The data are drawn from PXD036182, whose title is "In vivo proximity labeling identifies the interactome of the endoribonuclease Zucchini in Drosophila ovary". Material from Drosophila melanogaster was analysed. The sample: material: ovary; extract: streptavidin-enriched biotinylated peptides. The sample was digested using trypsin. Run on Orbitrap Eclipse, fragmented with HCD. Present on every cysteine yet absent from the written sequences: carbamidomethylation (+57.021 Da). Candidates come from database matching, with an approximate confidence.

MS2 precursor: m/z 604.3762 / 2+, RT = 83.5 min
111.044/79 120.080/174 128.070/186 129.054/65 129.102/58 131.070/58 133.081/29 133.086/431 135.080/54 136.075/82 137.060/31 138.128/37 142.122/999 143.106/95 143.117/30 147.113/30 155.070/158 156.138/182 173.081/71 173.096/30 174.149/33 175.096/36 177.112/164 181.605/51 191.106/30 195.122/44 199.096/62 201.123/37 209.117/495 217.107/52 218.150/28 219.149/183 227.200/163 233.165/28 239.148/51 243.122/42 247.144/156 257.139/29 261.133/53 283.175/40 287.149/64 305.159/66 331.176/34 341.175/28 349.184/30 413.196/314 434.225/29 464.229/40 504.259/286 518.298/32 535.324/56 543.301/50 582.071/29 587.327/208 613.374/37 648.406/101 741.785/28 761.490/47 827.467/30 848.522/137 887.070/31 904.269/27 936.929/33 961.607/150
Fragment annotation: 120.08 (imm. F); 129.10 (y1-H2O); 147.11 (y1); 201.12 (y2-NH3); 218.15 (y2); 219.15 (a2); 247.14 (b2); 518.30 (y5-NH3); 535.32 (y5); 648.41 (y6); 761.49 (y7); 848.52 (y8); 961.61 (y9)
Ranking:
1) VFLSLLGFIAK | 99%
Mods: none
Elemental formula: C61H98N12O13
Matched intensity: 18%
Bond coverage: 7 of 10
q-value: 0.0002
Precursor neutral mass: 1206.738 Da
Stretches of unproven order: V1-F2, G7-I9